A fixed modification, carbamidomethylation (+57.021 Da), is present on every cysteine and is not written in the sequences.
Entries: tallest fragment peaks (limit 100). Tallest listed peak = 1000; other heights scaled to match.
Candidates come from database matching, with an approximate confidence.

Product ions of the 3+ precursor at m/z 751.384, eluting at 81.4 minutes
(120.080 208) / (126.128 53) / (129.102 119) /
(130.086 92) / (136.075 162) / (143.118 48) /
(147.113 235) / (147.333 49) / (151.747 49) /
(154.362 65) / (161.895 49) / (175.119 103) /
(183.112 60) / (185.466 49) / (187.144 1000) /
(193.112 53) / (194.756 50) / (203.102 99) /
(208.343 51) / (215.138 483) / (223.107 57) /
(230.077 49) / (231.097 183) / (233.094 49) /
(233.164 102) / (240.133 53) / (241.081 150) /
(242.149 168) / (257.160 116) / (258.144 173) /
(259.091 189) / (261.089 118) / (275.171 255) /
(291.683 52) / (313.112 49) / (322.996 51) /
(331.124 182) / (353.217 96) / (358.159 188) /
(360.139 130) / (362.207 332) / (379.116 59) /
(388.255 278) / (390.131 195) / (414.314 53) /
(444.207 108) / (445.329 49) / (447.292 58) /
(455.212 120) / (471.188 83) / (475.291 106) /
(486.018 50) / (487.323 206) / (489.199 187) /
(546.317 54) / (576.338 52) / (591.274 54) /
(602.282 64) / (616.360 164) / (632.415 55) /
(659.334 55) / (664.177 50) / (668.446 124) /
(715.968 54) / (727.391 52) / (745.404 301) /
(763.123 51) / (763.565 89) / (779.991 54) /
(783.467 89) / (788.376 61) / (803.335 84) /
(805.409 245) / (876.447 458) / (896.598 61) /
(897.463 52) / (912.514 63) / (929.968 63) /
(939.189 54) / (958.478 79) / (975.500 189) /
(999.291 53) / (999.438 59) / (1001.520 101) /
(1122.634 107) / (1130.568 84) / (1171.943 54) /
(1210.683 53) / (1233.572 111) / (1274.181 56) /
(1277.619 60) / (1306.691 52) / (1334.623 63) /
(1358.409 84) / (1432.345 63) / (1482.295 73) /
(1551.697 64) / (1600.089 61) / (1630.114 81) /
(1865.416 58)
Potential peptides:
  TLFLTNDLTEEVMEEVLQK [0.99]
Elemental formula: C99H162N22O35S; Source protein: NIF3-like protein 1 (NIF3L1, Q9GZT8); Organism: Homo sapiens; Residues the ladder does not order: T1-L2, N6-D7, L8-E11
Annotated peaks: imm. F = 120.080, y1-18 = 129.102, y1-17 = 130.086, y1 = 147.113, a2 = 187.144, internal TE-28 = 203.102, b2 = 215.138, internal ND = 230.077, internal TE = 231.097, internal ME-28 = 233.094, internal EE-18 = 241.081, internal LQ = 242.149, y2-18 = 257.160, y2-17 = 258.144, internal EE = 259.091, internal ME = 261.089, y2 = 275.171, internal TND-18 = 313.112, internal TND = 331.124, internal EEV = 358.159, internal TEE = 360.139, b3 = 362.207, y3 = 388.255, internal MEE = 390.131, internal LTND = 444.207, a4 = 447.292, b4 = 475.291, y4 = 487.323, internal EEVM = 489.199, b5 = 576.338, y5 = 616.360, y6-18 = 727.391, y6 = 745.404, b7-17 = 788.376, b7 = 805.409, y7 = 876.447, b9-18 = 1001.520, b10-18 = 1130.568, b11 = 1277.619

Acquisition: The sample was taken from Homo sapiens. Sample details: clinical group: histologically normal; time: adult; material: B cells; extract: basic reversed-phase peptide fractionation; method: basic reversed-phase fractionation, LTQ Orbitrap Elite; fraction: 15. The fragmentation method was HCD.